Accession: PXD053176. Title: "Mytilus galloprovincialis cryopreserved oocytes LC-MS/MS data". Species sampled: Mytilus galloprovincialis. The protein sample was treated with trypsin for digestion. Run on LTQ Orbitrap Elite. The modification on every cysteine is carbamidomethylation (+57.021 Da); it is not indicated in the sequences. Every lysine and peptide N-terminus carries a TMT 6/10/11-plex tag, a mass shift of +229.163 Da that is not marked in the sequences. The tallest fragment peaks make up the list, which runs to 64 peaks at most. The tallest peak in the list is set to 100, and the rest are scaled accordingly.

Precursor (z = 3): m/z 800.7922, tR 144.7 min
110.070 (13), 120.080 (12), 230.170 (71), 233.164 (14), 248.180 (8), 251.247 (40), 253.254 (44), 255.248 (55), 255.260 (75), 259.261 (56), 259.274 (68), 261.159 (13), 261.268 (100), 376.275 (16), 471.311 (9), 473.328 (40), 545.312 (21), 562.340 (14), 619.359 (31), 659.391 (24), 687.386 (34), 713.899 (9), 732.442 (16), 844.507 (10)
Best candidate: VTDKVYFDIEIGGEK
Certainty: 90%
Formula: C102[13C]12H181N20[15N]3O32
Theoretical neutral mass: 2399.3557 Da
Intensity explained: 24%
Cleavages seen: 6 of 14
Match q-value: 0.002
Measured neutral mass: 2399.355 Da
Stretches of unproven order: V1-D3, K4-D8, I9-E10, G13-E14
Peak identities:
m/z 230.170: tag ion
m/z 619.359: y4
m/z 545.312: b3
m/z 732.442: y5
m/z 376.275: y1
m/z 562.340: y3
m/z 120.080: imm. F
m/z 713.899: b8++